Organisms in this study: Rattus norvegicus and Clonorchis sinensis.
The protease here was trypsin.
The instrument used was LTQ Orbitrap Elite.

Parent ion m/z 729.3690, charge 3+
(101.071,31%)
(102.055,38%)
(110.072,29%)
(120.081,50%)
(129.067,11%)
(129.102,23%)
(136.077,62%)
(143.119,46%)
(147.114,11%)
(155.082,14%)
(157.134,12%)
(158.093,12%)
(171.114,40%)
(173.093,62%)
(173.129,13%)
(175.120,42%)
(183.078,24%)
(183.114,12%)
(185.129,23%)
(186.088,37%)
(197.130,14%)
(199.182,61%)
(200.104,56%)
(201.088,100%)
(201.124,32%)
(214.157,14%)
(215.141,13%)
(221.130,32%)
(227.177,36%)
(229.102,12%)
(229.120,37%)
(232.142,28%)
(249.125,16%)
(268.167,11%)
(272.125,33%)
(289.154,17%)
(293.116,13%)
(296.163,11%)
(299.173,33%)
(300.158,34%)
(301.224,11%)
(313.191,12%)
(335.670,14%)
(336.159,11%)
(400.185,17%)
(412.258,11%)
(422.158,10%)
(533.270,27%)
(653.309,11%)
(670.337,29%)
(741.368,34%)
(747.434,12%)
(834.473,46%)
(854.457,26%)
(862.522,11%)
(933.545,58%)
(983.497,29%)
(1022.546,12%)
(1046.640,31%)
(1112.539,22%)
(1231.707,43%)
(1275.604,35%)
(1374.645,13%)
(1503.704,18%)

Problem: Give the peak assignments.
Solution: 175.120 y1, 232.142 y2, 533.270 y5, 670.337 y6, 335.670 y6(2+), 741.368 y7, 854.457 y8, 983.497 y9, 1112.539 y10, 1275.604 y11, 1503.704 y13, 201.088 b2, 272.125 b3, 400.185 b4, 158.093 y1-NH3, 653.309 y6-NH3, 183.078 b2-H2O, 173.093 a2, 300.158 internal AVE, 313.191 internal AQI, 412.258 internal QIAV, 422.158 internal YEE, 101.071 Q immonium, 102.055 E immonium, 110.072 H immonium, 136.077 Y immonium

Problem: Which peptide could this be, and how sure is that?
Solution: AEAQIAVEVYEELAHATEGR
Assignment confidence: confident, 99%

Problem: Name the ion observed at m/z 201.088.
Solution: The signal at m/z 201.088 is annotated b2: the first 2 residues (AE), charge 1+.

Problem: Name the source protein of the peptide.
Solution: F-ATPase delta subunit (CLF_105651, G7YDW7, Clonorchis sinensis), residues 182 to 201 (not unique: other genes encoding it, 1).

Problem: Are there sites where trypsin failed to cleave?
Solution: None were missed.